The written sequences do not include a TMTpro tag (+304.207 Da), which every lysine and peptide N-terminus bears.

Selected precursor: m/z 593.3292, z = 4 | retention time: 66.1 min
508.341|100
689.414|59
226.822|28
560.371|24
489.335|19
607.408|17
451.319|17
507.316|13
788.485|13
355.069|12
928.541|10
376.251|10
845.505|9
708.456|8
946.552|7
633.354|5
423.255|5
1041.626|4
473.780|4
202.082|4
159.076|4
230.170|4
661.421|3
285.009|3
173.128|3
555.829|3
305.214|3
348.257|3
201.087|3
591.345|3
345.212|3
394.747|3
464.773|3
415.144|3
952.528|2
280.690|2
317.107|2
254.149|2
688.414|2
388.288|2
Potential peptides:
- AIAQ(deam)VGTISANSDETVGK [99%]
Modified residues: deamidation on Q4; Calculated mass: 2369.2935 Da; Precursor mass error: -2.5 ppm; Share of listed intensity explained: 76%; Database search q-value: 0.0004; Measured neutral mass: 2369.288 Da; Order not fixed by the main ion series: I8-S12, D13-E14
Fragment assignments: internal GT at 159.076, internal AQ(deam) at 201.087, internal NS at 202.082, tag ion at 305.214, internal NSD at 317.107, a(1) at 348.257, b(1) at 376.251, y(1) at 451.319, b(2) at 489.335, y(2) at 508.341, b(3) at 560.371, y(3) at 607.408, a(4) at 661.421, b(4) at 689.414, y(4) at 708.456, b(5) at 788.485, b(6) at 845.505, b(7)-H2O at 928.541, b(7) at 946.552, y(6) at 952.528, b(8)-H2O at 1041.626

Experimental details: Peptides were produced with trypsin as the protease. Acquired on Orbitrap Fusion Lumos.